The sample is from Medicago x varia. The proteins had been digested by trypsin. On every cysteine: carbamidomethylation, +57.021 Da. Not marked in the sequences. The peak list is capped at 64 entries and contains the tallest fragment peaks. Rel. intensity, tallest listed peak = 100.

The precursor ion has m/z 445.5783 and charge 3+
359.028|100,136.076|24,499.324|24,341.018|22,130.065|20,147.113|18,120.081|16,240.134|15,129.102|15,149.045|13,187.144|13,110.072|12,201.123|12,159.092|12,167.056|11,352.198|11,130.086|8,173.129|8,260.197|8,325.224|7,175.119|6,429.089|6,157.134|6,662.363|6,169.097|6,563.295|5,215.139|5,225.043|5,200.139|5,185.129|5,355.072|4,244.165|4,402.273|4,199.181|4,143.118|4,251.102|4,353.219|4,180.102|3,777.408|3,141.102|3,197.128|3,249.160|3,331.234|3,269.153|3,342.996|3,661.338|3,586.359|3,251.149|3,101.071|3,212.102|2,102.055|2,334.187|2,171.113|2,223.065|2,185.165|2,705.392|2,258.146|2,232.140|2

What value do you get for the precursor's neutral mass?
By the relation M = (m/z − 1.00728) × 3, M is 1333.713 Da.

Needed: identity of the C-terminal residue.
Lysine, i.e. K.

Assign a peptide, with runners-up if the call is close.
TLHPNWSPAAIK, 99%

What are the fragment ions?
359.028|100 ?,136.076|24 ?,499.324|24 y5,341.018|22 ?,130.065|20 ?,147.113|18 y1,120.081|16 ?,240.134|15 internal-PAA,129.102|15 y1-H2O,149.045|13 ?,187.144|13 a2,110.072|12 H immonium,201.123|12 ?,159.092|12 W immonium,167.056|11 ?,352.198|11 b3,130.086|8 y1-NH3,173.129|8 ?,260.197|8 y2,325.224|7 ?,175.119|6 ?,429.089|6 ?,157.134|6 ?,662.363|6 ?,169.097|6 ?,563.295|5 b5,215.139|5 b2,225.043|5 ?,200.139|5 ?,185.129|5 ?,355.072|4 ?,244.165|4 ?,402.273|4 y4,199.181|4 ?,143.118|4 ?,251.102|4 ?,353.219|4 internal-PAAI,180.102|3 ?,777.408|3 ?,141.102|3 ?,197.128|3 b2-H2O,249.160|3 ?,331.234|3 y3,269.153|3 ?,342.996|3 ?,661.338|3 ?,586.359|3 y6,251.149|3 ?,101.071|3 ?,212.102|2 ?,102.055|2 ?,334.187|2 b3-H2O,171.113|2 ?,223.065|2 ?,185.165|2 ?,705.392|2 ?,258.146|2 ?,232.140|2 ?

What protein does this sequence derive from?
Subtilisin-like serine protease (25499965, A0A072U170, Medicago truncatula), residues 589 to 600 (other genes whose proteins hold it: 7).